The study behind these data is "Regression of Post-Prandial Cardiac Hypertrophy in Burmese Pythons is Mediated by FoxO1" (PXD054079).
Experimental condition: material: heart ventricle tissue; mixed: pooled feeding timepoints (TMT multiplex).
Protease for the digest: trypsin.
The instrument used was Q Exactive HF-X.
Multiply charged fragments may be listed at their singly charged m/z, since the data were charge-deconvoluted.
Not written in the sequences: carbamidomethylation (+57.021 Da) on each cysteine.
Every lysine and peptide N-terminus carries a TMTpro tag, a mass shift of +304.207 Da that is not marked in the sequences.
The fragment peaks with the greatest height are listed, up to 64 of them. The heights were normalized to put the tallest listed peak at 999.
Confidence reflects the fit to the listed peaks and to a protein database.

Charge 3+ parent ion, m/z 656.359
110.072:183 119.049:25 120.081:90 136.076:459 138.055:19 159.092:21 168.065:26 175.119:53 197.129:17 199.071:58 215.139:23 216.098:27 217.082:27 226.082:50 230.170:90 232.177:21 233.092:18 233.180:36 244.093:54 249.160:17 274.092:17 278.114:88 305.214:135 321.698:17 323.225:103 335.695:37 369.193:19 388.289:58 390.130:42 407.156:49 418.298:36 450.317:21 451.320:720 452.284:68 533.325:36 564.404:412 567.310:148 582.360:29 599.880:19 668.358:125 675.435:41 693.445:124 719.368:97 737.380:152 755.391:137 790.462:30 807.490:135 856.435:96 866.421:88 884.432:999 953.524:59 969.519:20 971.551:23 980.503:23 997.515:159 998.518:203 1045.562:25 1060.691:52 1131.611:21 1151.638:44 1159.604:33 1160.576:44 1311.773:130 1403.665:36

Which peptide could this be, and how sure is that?
FDTSEIYNELK (confidence 99%)

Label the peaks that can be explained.
imm. F = 120.081; imm. Y = 136.076; DT-18 internal = 199.071; NE-28 internal = 216.098; DT internal = 217.082; NE-18 internal = 226.082; NE internal = 244.093; YN internal = 278.114; intact tag = 305.214; YNE internal = 407.156; y1 = 451.320; b1 = 452.284; y2 = 564.404; b2 = 567.310; b3 = 668.358; y3-18 = 675.435; y3 = 693.445; b4-18 = 737.380; b4 = 755.391; y4-17 = 790.462; y4 = 807.490; a5 = 856.435; b5-18 = 866.421; b5 = 884.432; y5-17 = 953.524; a6 = 969.519; b6 = 997.515; b7 = 1160.576; b9 = 1403.665

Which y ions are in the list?
y1, y2, y3 and y4.

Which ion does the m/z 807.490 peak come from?
The peak at m/z 807.490 comes from y4, that is, the last 4 residues (NELK), charge 1+.

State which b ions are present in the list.
b1, b2, b3, b4, b5, b6, b7 and b9.

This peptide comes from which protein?
Tripeptidyl-peptidase 2 (TPP2, A0A9F2NHE5), residues 1047 to 1057.